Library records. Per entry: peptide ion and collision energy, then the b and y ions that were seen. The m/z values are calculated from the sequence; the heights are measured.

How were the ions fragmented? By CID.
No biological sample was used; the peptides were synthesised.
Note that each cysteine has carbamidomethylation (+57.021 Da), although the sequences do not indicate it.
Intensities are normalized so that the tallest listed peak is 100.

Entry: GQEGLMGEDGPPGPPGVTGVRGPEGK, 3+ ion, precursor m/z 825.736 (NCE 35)
315.130 ... 2 b3
322.180 ... 1 y6++
333.177 ... 1 y3
372.151 ... 1 b4
400.225 ... 3 y8++
430.230 ... 1 y4
450.749 ... 7 y9++
485.235 ... 4 b5
487.251 ... 3 y5
500.283 ... 1 y10++
528.793 ... 1 y11++
577.320 ... 5 y12++
616.276 ... 7 b6
625.846 ... 10 y13++
643.352 ... 4 y6
654.357 ... 7 y14++
673.297 ... 1 b7
702.883 ... 10 y15++
742.421 ... 3 y7
751.410 ... 36 y16++
779.920 ... 38 y17++
799.442 ... 2 y8
802.340 ... 4 b8
837.434 ... 15 y18++
900.490 ... 5 y9
901.955 ... 9 y19++
917.367 ... 9 b9
930.466 ... 100 y20++
974.388 ... 5 b10
994.978 ... 3 b21++
995.986 ... 82 y21++
999.558 ... 1 y10
1023.489 ... 1 b22++
1052.528 ... 12 y22++
1056.580 ... 1 y11
1071.441 ... 1 b11
1072.016 ... 4 b23++
1081.039 ... 52 y23++
1136.537 ... 16 b24++
1145.560 ... 50 y24++
1153.632 ... 1 y12
1165.047 ... 1 b25++
1168.494 ... 1 b12
1209.589 ... 1 y25++
1225.515 ... 3 b13
1250.685 ... 1 y13
1307.707 ... 1 y14
1322.568 ... 1 b14
1404.759 ... 1 y15
1419.621 ... 1 b15
1476.642 ... 1 b16
1558.834 ... 2 y17
1575.711 ... 2 b17
1673.861 ... 1 y18
1676.758 ... 1 b18
1733.780 ... 1 b19
1832.848 ... 1 b20

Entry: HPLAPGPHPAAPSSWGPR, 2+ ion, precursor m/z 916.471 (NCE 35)
272.172 ... 1 y2
329.193 ... 1 y3
348.203 ... 1 b3
419.240 ... 6 b4
513.262 ... 1 y10++
515.273 ... 1 y4
516.293 ... 1 b5
572.307 ... 1 b12++
573.314 ... 2 b6
581.791 ... 1 y11++
602.305 ... 1 y5
630.318 ... 1 y12++
658.828 ... 4 y13++
659.339 ... 4 b14++
670.367 ... 1 b7
689.337 ... 1 y6
707.355 ... 49 y14++
742.873 ... 65 y15++
786.389 ... 7 y7
799.415 ... 100 y16++
807.426 ... 3 b8
829.415 ... 1 b17++
847.942 ... 65 y17++
857.426 ... 4 y8
904.479 ... 1 b9
928.464 ... 1 y9
975.516 ... 1 b10
1025.516 ... 21 y10
1046.553 ... 3 b11
1143.606 ... 1 b12
1162.575 ... 1 y11
1230.638 ... 1 b13
1259.628 ... 5 y12
1316.649 ... 4 y13
1317.670 ... 2 b14
1413.702 ... 41 y14
1484.739 ... 29 y15
1503.749 ... 1 b15
1560.771 ... 1 b16
1597.823 ... 8 y16
1657.823 ... 1 b17
1694.876 ... 1 y17

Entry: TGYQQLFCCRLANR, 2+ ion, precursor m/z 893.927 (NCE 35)
289.162 ... 13 y2
322.140 ... 20 b3
360.199 ... 36 y3
450.198 ... 32 b4
473.283 ... 73 y4
475.226 ... 5 y7++
548.761 ... 12 y8++
578.257 ... 28 b5
605.303 ... 31 y9++
629.384 ... 18 y5
657.790 ... 9 b10++
669.332 ... 25 y10++
691.341 ... 28 b6
714.332 ... 6 b11++
733.361 ... 25 y11++
789.415 ... 26 y6
806.872 ... 14 b13++
814.893 ... 21 y12++
838.409 ... 25 b7
843.404 ... 36 y13++
949.445 ... 9 y7
998.440 ... 8 b8
1096.514 ... 12 y8
1158.471 ... 6 b9
1209.598 ... 6 y9
1314.572 ... 51 b10
1337.656 ... 4 y10
1427.656 ... 30 b11
1465.715 ... 2 y11
1498.693 ... 33 b12
1612.736 ... 100 b13

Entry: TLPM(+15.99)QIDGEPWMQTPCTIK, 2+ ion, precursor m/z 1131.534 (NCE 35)
361.245 ... 1 y3
459.227 ... 1 b4
521.275 ... 1 y4
587.286 ... 1 b5
618.328 ... 9 y5
631.307 ... 1 y10++
700.370 ... 3 b6
719.376 ... 6 y6
724.339 ... 1 y12++
815.397 ... 1 b7
838.395 ... 1 y14++
847.434 ... 3 y7
872.418 ... 1 b8
902.424 ... 1 y15++
978.475 ... 3 y8
1001.461 ... 10 b9
1024.468 ... 100 y17++
1164.554 ... 1 y9
1261.607 ... 34 y10
1284.593 ... 1 b11
1390.649 ... 2 y11
1415.633 ... 2 b12
1447.671 ... 8 y12
1543.692 ... 3 b13
1562.698 ... 7 y13
1644.740 ... 4 b14
1675.782 ... 2 y14
1741.792 ... 1 b15
1803.840 ... 1 y15
1901.823 ... 1 b16
1950.876 ... 1 y16

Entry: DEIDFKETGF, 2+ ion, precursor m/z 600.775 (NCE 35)
223.108 ... 10 y2
245.077 ... 51 b2
324.155 ... 6 y3
358.161 ... 19 b3
364.684 ... 1 y6++
422.198 ... 1 y7++
439.201 ... 1 b7++
453.198 ... 3 y4
473.188 ... 15 b4
478.740 ... 24 y8++
518.235 ... 4 b9++
543.261 ... 1 y9++
581.293 ... 28 y5
620.256 ... 12 b5
728.361 ... 34 y6
748.351 ... 2 b6
843.388 ... 100 y7
877.394 ... 11 b7
956.472 ... 52 y8
978.441 ... 20 b8
1035.463 ... 16 b9

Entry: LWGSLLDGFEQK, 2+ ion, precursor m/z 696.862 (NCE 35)
275.171 ... 6 y2
300.171 ... 19 b2
357.192 ... 5 b3
404.214 ... 16 y3
444.224 ... 7 b4
475.253 ... 4 y8++
547.280 ... 9 y10++
551.282 ... 21 y4
557.308 ... 13 b5
608.304 ... 37 y5
640.320 ... 50 y11++
670.392 ... 61 b6
723.331 ... 53 y6
785.419 ... 22 b7
836.415 ... 38 y7
842.441 ... 7 b8
949.499 ... 31 y8
989.509 ... 9 b9
1036.531 ... 10 y9
1093.552 ... 100 y10
1118.552 ... 13 b10
1246.610 ... 21 b11

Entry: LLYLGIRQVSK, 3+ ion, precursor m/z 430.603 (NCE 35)
147.113 ... 1 y1
227.175 ... 8 b2
231.140 ... 1 y4++
234.145 ... 1 y2
309.190 ... 1 y5++
333.213 ... 1 y3
365.732 ... 1 y6++
390.239 ... 1 b3
394.243 ... 3 y7++
415.268 ... 1 b7++
450.785 ... 4 y8++
461.272 ... 1 y4
479.298 ... 1 b8++
503.323 ... 1 b4
532.317 ... 100 y9++
560.344 ... 1 b5
572.348 ... 1 b10++
588.859 ... 14 y10++
617.373 ... 1 y5
673.428 ... 1 b6
730.457 ... 1 y6
787.478 ... 1 y7
900.562 ... 1 y8

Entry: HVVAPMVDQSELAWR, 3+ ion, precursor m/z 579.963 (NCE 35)
175.119 ... 5 y1
181.103 ... 1 y2++
204.124 ... 1 b4++
237.135 ... 1 b2
252.650 ... 1 b5++
273.163 ... 1 y4++
318.170 ... 2 b6++
336.203 ... 1 b3
337.685 ... 1 y5++
361.198 ... 42 y2
367.705 ... 11 b7++
381.201 ... 1 y6++
407.240 ... 6 b4
425.218 ... 6 b8++
432.235 ... 26 y3
445.230 ... 4 y7++
489.247 ... 4 b9++
502.743 ... 13 y8++
504.293 ... 2 b5
532.763 ... 27 b10++
545.319 ... 22 y4
552.278 ... 6 y9++
597.285 ... 10 b11++
617.798 ... 1 y10++
635.333 ... 22 b6
653.827 ... 27 b12++
666.324 ... 1 y11++
674.362 ... 19 y5
689.345 ... 100 b13++
701.843 ... 1 y12++
734.402 ... 22 b7
751.377 ... 1 y13++
761.394 ... 20 y6
782.385 ... 63 b14++
800.911 ... 1 y14++
849.429 ... 5 b8
889.453 ... 4 y7
977.487 ... 2 b9
1004.480 ... 5 y8
1064.519 ... 1 b10
1103.548 ... 1 y9
1193.562 ... 1 b11
1234.589 ... 1 y10
1377.683 ... 1 b13

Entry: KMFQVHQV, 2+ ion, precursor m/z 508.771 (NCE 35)
246.145 ... 14 y2
260.143 ... 4 b2
268.138 ... 1 b4++
317.673 ... 1 b5++
379.203 ... 2 y6++
383.204 ... 27 y3
386.202 ... 13 b6++
407.211 ... 6 b3
450.231 ... 100 b7++
482.272 ... 15 y4
535.270 ... 2 b4
610.331 ... 6 y5
634.338 ... 15 b5
757.399 ... 36 y6
771.397 ... 61 b6
888.440 ... 42 y7
899.456 ... 2 b7

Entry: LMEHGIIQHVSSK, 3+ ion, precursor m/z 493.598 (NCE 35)
147.113 ... 1 y1
234.145 ... 2 y2
245.132 ... 12 b2
256.120 ... 1 b4++
279.156 ... 6 y5++
321.177 ... 15 y3
341.173 ... 1 b6++
343.185 ... 2 y6++
374.174 ... 5 b3
399.727 ... 13 y7++
420.245 ... 21 y4
456.269 ... 27 y8++
461.744 ... 5 b8++
484.780 ... 28 y9++
511.233 ... 6 b4
530.274 ... 21 b9++
553.309 ... 50 y10++
557.304 ... 30 y5
568.255 ... 4 b5
579.808 ... 21 b10++
617.831 ... 100 y11++
623.324 ... 7 b11++
681.339 ... 16 b6
683.351 ... 57 y12++
685.363 ... 14 y6
794.423 ... 10 b7
798.447 ... 9 y7
911.531 ... 2 y8
922.482 ... 6 b8
968.552 ... 9 y9
1059.540 ... 1 b9
1105.611 ... 1 y10

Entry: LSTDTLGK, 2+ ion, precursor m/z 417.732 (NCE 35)
147.113 ... 2 y1
201.123 ... 33 b2
204.134 ... 9 y2
267.150 ... 1 y5++
302.171 ... 3 b3
317.218 ... 3 y3
317.674 ... 3 y6++
361.190 ... 1 y7++
417.198 ... 1 b4
518.246 ... 1 b5
533.293 ... 18 y5
631.330 ... 2 b6
634.341 ... 100 y6
688.351 ... 3 b7
721.373 ... 40 y7

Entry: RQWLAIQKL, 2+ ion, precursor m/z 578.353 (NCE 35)
251.173 ... 1 y4++
260.197 ... 22 y2
285.167 ... 2 b2
292.669 ... 1 b4++
328.187 ... 2 b5++
343.234 ... 1 y6++
384.729 ... 2 b6++
388.255 ... 5 y3
448.759 ... 3 b7++
471.246 ... 6 b3
500.303 ... 1 y8++
501.340 ... 6 y4
512.806 ... 14 b8++
572.377 ... 5 y5
584.330 ... 10 b4
655.367 ... 38 b5
685.461 ... 2 y6
768.452 ... 66 b6
871.540 ... 1 y7
896.510 ... 100 b7
999.599 ... 1 y8
1024.605 ... 4 b8

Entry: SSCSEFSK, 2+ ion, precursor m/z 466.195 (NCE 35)
147.113 ... 13 y1
175.071 ... 34 b2
234.145 ... 8 y2
299.148 ... 1 y5++
335.102 ... 8 b3
379.163 ... 100 y6++
381.213 ... 15 y3
422.134 ... 6 b4
422.679 ... 28 y7++
510.256 ... 11 y4
551.177 ... 4 b5
597.288 ... 52 y5
698.245 ... 4 b6
757.319 ... 99 y6
785.277 ... 4 b7
844.351 ... 2 y7

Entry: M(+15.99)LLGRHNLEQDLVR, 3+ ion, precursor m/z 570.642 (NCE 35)
175.119 ... 2 y1
261.127 ... 8 b2
274.187 ... 1 y2
294.170 ... 1 b5++
315.682 ... 1 y5++
362.700 ... 3 b6++
374.211 ... 10 b3
380.203 ... 1 y6++
387.271 ... 11 y3
419.721 ... 18 b7++
431.232 ... 1 b4
436.745 ... 1 y7++
476.263 ... 19 b8++
493.767 ... 1 y8++
502.298 ... 6 y4
540.785 ... 27 b9++
562.296 ... 6 y9++
587.333 ... 1 b5
604.814 ... 6 b10++
630.357 ... 17 y5
640.347 ... 3 y10++
662.327 ... 16 b11++
668.858 ... 63 y11++
718.869 ... 6 b12++
724.392 ... 6 b6
725.400 ... 100 y12++
759.400 ... 21 y6
768.404 ... 4 b13++
781.942 ... 10 y13++
838.435 ... 2 b7
872.484 ... 7 y7
951.519 ... 1 b8
986.527 ... 2 y8
1080.562 ... 1 b9
1123.585 ... 1 y9